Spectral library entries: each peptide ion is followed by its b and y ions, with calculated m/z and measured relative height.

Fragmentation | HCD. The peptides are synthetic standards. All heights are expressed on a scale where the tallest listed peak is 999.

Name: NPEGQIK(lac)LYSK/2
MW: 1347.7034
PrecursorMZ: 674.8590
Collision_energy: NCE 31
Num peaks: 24
147.113 999 y1
212.103 632 b2
234.145 765 y2
341.146 263 b3
397.208 604 y3
398.167 191 b4
412.250 196 y6^2
420.217 18 b7^2
476.279 93 y7^2
476.759 66 b8^2
510.292 511 y4
526.226 181 b5
558.290 168 b9^2
617.838 538 y10^2
639.310 258 b6
710.408 758 y5
823.492 629 y6
839.426 67 b7
951.551 162 y7
952.510 25 b8
1008.572 873 y8
1137.615 348 y9
1202.605 29 b10
1234.668 83 y10

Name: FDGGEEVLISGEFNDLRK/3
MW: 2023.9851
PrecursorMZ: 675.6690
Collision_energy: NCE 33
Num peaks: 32
147.113 98 y1
263.103 192 b2
266.166 28 y4^2
303.214 22 y2
320.124 40 b3
377.146 19 b4
396.722 26 y6^2
416.298 192 y3
489.754 47 y8^2
506.188 27 b5
531.325 27 y4
533.270 170 y9^2
589.812 75 y10^2
635.231 42 b6
645.368 59 y5
646.354 71 y11^2
695.888 41 y12^2
734.299 35 b7
760.409 59 y13^2
792.436 137 y6
847.383 38 b8
853.441 19 y15^2
881.952 76 y16^2
921.479 69 y7
939.466 44 y17^2
939.947 44 b17^2
978.500 378 y8
1047.499 50 b10
1065.532 999 y9
1178.616 431 y10
1291.700 333 y11
1390.769 44 y12

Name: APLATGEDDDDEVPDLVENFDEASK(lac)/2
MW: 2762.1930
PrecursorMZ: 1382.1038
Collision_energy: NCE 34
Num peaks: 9
169.097 483 b2
282.181 680 b3
353.218 232 b4
506.246 218 y4
755.357 250 b8
882.384 270 y7
1011.427 284 y8
1110.495 300 y9
1435.659 999 y12

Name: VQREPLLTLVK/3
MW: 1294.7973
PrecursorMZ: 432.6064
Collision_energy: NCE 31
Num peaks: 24
147.113 999 y1
192.621 31 b3^2
228.134 360 b2
246.181 130 y2
257.143 85 b4^2
287.202 133 y5^2
305.669 300 b5^2
343.744 26 y6^2
359.265 121 y3
362.211 181 b6^2
418.753 31 b7^2
460.313 496 y4
469.277 37 b8^2
513.278 280 b4
534.842 77 y9^2
573.397 353 y5
598.872 419 y10^2
610.331 159 b5
686.481 89 y6
723.415 451 b6
783.534 42 y7
836.499 11 b7
937.547 73 b8
1050.631 47 b9

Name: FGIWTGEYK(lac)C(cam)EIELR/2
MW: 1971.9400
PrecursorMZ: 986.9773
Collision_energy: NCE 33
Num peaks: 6
175.119 999 y1
205.097 286 b2
288.203 300 y2
318.181 154 b3
504.261 116 b4
1368.646 270 y10

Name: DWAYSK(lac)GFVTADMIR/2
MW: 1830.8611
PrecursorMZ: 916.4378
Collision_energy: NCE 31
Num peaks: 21
175.119 330 y1
288.203 127 y2
302.114 705 b2
373.151 401 b3
419.243 177 y3
476.750 37 y8^2
505.260 20 y9^2
534.270 39 y4
536.214 147 b4
605.308 271 y5
706.355 295 y6
805.424 200 y7
829.382 59 b14^2
952.492 309 y8
1009.514 999 y9
1027.452 85 b8
1126.520 18 b9
1209.630 236 y10
1296.662 593 y11
1459.725 249 y12
1530.762 112 y13

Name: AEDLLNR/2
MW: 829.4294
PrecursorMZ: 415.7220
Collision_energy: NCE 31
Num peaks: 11
175.119 396 y1
201.087 395 b2
258.169 24 y4^2
289.162 208 y2
316.114 237 b3
402.246 333 y3
429.198 15 b4
515.330 323 y4
630.357 999 y5
656.325 8 b6
759.400 87 y6

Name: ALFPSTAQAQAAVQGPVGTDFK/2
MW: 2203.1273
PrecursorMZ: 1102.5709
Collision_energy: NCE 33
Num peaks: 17
147.113 110 y1
185.128 287 b2
294.181 426 y2
409.208 141 y3
510.256 109 y4
567.277 546 y5
763.398 393 y7
820.420 999 y8
936.976 147 y19^2
948.479 327 y9
1047.547 434 y10
1118.584 490 y11
1189.621 499 y12
1317.680 248 y13
1388.717 382 y14
1516.775 142 y15
1587.812 136 y16

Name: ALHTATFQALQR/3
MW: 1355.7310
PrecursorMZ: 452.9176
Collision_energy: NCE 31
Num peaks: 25
175.119 347 y1
185.128 70 b2
208.634 52 y3^2
298.164 26 b6^2
303.178 274 y2
308.182 10 y5^2
322.187 112 b3
371.698 49 b7^2
381.716 7 y6^2
416.262 443 y3
423.235 99 b4
435.727 44 b8^2
487.299 999 y4
494.272 110 b5
518.283 9 y9^2
595.320 293 b6
615.357 323 y5
643.354 3 y11^2
742.388 79 b7
762.426 39 y6
863.473 3 y7
870.447 45 b8
934.510 2 y8
941.484 18 b9
1035.558 1 y9

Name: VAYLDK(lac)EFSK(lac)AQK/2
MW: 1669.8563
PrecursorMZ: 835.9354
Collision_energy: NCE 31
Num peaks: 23
147.113 999 y1
171.113 563 b2
275.171 157 y2
334.176 837 b3
346.208 442 y3
447.260 46 b4
455.237 31 y7^2
546.325 202 y4
562.287 12 b5
612.809 26 y9^2
633.357 407 y5
669.351 75 y10^2
750.883 15 y11^2
762.403 108 b6
780.425 782 y6
786.401 65 y12^2
891.446 110 b7
909.468 674 y7
1109.584 359 y8
1125.546 29 b9
1224.611 529 y9
1337.695 192 y10
1500.758 160 y11